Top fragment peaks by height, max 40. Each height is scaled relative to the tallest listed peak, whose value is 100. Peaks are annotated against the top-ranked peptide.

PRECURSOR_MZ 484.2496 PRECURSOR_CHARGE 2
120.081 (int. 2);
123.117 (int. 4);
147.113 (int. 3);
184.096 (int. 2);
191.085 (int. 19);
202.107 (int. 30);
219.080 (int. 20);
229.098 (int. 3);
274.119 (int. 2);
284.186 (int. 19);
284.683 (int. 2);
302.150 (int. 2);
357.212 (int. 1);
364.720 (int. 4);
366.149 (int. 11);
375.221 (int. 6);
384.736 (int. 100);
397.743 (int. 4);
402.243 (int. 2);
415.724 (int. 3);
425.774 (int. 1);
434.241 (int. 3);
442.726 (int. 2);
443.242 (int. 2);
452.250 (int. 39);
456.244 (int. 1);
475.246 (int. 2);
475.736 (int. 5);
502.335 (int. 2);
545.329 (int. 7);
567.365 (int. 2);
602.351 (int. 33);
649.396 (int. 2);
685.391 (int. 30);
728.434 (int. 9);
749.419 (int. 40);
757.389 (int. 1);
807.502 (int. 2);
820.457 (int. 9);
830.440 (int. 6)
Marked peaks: 147.113 [y1] | 375.221 [y2] | 545.329 [y4] | 602.351 [y5] | 749.419 [y6] | 820.457 [y7] | 219.080 [b2] | 366.149 [b3] | 357.212 [y2-H2O] | 302.150 [b3-CH4SO] | 757.389 [b7-CH4SO] | 191.085 [a2] | 452.250 [precursor-CH4SO^2] | 475.246 [precursor-H2O^2] | 475.736 [precursor-NH3^2] | 456.244 [GGLK(succ) internal] | 120.081 [F immonium]
Best match: M(ox)AFGGLK(succ)K (95%)
Calculated monoisotopic mass: 966.4845 Da | Precursor mass error: +0.2 ppm | Intensity explained: 46% | Protein match: Cytochrome c isoform 1 (CYC1, P00044) | Protein positions: 86-93 | Precursor neutral mass: 966.485 Da

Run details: Sample from Saccharomyces cerevisiae. Experimental condition: material: mitochondria (mitoplasts); genotype: wild type; extract: anti-succinyllysine enrichment. Digestion protease: trypsin. Instrument: LTQ Orbitrap Elite; fragmentation: HCD.